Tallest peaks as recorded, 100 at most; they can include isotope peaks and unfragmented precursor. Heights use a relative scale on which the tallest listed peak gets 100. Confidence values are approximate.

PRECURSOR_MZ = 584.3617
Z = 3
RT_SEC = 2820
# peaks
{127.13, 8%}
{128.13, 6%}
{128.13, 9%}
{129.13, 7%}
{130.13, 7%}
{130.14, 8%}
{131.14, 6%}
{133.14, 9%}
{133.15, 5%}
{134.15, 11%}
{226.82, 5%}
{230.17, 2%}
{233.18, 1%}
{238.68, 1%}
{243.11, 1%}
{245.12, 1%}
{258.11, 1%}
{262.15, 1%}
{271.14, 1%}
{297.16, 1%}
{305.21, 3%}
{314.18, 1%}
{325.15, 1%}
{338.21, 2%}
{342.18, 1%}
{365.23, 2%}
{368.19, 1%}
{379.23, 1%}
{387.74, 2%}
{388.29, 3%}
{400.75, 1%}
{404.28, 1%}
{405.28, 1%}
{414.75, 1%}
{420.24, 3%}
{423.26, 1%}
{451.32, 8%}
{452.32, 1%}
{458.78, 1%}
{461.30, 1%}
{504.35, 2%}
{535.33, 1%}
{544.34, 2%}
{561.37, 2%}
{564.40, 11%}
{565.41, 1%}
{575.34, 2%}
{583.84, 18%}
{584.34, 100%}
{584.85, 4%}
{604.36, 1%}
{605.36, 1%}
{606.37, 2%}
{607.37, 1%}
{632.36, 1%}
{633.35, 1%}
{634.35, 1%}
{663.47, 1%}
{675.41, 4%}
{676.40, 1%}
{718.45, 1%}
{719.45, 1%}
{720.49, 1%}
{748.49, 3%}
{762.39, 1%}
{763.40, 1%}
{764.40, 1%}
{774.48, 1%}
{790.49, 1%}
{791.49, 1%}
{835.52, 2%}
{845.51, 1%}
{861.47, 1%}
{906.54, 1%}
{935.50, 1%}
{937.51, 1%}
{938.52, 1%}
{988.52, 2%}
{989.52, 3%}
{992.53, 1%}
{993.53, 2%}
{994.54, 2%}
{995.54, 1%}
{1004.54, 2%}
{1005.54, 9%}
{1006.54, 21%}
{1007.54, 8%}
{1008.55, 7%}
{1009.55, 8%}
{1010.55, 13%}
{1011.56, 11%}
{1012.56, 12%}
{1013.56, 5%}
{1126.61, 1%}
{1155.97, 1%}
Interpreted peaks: 451.32 (y1), 564.40 (y2), 663.47 (y3), 720.49 (y4), 835.52 (y5), 504.35 (b2), 561.37 (b3), 675.41 (b4), 338.21 (b4++), 774.48 (b5), 387.74 (b5++), 845.51 (b6), 423.26 (b6++), 458.78 (b7++), 544.34 (b3-NH3), 379.23 (b5-NH3++), 414.75 (b6-NH3++), 243.11 (internal-AGN), 258.11 (internal-AAD), 271.14 (internal-GNV), 342.18 (internal-AGNV), 305.21 (cleaved tag), 127.13 (tag reporter), 128.13 (tag reporter), 128.13 (tag reporter), 129.13 (tag reporter), 130.13 (tag reporter), 130.14 (tag reporter), 131.14 (tag reporter), 133.14 (tag reporter), 133.15 (tag reporter), 134.15 (tag reporter), 452.32 (y1 13C), 565.41 (y2 13C)
Top candidate: K[TMTpro]AGNVAADGVIK[TMTpro] (95%)
Modified residues: a TMTpro tag on K1 and a TMTpro tag on K12
Chemical formula: C65[13C]14H137N17[15N]4O22
Theoretical neutral mass: 1750.0598 Da
Share of listed intensity explained: 31%
Bond coverage: 10 of 11
Precursor neutral mass: 1750.063 Da
Residues whose order the peaks leave open: K1-A2

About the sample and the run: Peptides were produced with trypsin as the protease. Instrument used: Orbitrap Fusion Lumos.